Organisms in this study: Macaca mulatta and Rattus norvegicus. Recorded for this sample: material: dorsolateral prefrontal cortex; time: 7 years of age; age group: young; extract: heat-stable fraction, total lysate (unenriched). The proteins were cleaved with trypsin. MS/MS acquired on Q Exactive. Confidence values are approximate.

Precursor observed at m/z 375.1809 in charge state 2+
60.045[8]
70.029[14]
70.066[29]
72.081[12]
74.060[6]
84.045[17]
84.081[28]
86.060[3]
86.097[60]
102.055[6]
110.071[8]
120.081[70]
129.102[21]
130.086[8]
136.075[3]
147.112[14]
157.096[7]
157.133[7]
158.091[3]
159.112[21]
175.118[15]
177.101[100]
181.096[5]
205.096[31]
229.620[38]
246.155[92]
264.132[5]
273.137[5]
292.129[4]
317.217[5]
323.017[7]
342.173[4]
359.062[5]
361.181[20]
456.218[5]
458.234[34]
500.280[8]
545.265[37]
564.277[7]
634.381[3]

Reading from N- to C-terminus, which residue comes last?
Arginine [R].

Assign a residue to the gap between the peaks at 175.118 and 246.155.
The separation is 71.037, consistent with alanine (A) at residue mass 71.037.

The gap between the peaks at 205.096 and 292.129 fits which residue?
It works out to 87.033, which fits serine (S) (residue mass 87.032).

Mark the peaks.
a2 (177.101); y2 (246.155); imm F (120.081); y4++ (229.620); y5 (545.265); y4 (458.234); b2 (205.096); imm P (70.066); y3 (361.181); y1 (175.118); imm S (60.045); y5++ (273.137); a3 (264.132); b3 (292.129); y1-NH3 (158.091)

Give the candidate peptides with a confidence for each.
GFSPDAR
Posterior probability: 0.98

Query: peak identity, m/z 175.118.
The ion observed at m/z 175.118 is y1. It represents the last residue (R), charge 1+.

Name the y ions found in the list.
y1, y2, y3, y4 and y5.

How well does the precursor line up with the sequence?
The m/z calculates to 375.1825, so the error is -4.2 ppm.

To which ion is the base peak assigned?
At m/z 177.101: a2, corresponding to the first 2 residues (GF), charge 1+, minus CO.